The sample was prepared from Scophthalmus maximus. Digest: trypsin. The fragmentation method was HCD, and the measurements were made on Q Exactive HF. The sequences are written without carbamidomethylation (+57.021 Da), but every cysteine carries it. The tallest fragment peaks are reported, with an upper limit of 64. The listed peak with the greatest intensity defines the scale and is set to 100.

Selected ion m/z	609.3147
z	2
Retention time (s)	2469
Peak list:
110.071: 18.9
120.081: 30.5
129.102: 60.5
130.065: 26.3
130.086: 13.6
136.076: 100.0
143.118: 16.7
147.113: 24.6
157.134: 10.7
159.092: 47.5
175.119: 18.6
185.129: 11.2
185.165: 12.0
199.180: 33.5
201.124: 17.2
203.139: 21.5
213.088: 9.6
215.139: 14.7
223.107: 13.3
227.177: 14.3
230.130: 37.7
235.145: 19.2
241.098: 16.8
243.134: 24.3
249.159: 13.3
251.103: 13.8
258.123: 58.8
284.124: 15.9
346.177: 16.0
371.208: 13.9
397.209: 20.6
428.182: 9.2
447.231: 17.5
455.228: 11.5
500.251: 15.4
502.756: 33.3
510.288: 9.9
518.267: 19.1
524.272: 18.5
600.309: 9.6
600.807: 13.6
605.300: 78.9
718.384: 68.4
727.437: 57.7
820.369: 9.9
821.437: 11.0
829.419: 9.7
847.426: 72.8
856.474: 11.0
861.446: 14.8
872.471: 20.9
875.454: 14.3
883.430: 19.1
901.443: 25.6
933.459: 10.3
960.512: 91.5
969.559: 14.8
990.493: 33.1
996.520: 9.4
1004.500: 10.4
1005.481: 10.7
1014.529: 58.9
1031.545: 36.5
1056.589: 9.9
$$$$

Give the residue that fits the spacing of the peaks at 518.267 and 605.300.
A residue mass of 87.032, that of serine (S), matches the observed gap of 87.033.

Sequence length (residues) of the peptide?
Number of residues: 11.

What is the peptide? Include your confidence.
WALELSAGNTR [very high]

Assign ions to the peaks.
int AL-CO 157.134
imm(W) 159.092
y1+ 175.119
int AL 185.129
int LS 201.124
int LE-CO 215.139
a2+ 230.130
int LE 243.134
b2+ 258.123
b3+ 371.208
y4+ 447.231
b4+ 500.251
y5+ 518.267
precursor-H2O++ 600.309
precursor-NH3++ 600.807
y6+ 605.300
y7+ 718.384
y8-H2O+ 829.419
y8+ 847.426
y9+ 960.512
y10-NH3+ 1014.529
y10+ 1031.545

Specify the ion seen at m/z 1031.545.
For m/z 1031.545, the assignment is y10+: the last 10 residues (ALELSAGNTR), charge 1+.

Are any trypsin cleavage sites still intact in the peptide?
Count: 0.

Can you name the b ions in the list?
b2, b3 and b4.

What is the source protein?
ER membrane protein complex subunit 4 (emc4, A0A8D3AU58), residues 26 to 36; the same sequence is also encoded elsewhere (other genes: 2).